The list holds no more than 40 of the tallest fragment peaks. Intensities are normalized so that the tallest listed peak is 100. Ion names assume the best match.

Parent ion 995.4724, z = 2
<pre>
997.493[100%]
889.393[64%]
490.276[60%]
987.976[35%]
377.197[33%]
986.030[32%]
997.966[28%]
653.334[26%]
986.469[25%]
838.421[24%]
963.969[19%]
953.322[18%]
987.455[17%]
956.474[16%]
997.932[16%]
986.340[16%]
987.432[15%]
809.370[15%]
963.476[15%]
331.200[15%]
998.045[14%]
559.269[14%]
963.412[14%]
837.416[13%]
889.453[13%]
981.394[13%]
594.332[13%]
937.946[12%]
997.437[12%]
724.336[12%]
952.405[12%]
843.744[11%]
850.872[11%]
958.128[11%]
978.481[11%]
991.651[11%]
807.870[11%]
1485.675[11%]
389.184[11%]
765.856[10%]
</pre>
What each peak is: 377.197: y2 +W(ox)R | 490.276: y3 +L | 653.334: y4 +Y | 838.421: y6 +NA | 807.870: y13^2 | 889.393: y14^2 +Y | 724.336: b6 | 837.416: b7 +L | 963.476: prec-CH4SO^2 | 986.469: prec-H2O^2
Rank 1: VLYSNM(ox)LGEENAYLW(ox)R
ID confidence: moderate

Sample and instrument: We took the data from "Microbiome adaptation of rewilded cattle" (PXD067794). Species: Bos taurus. Sample conditions: material: feces; setting: rewilded free-ranging herd, forest and coastal foraging; extract: microbial cell protein, in-gel tryptic digest. Digestion: trypsin. Acquired on timsTOF Pro.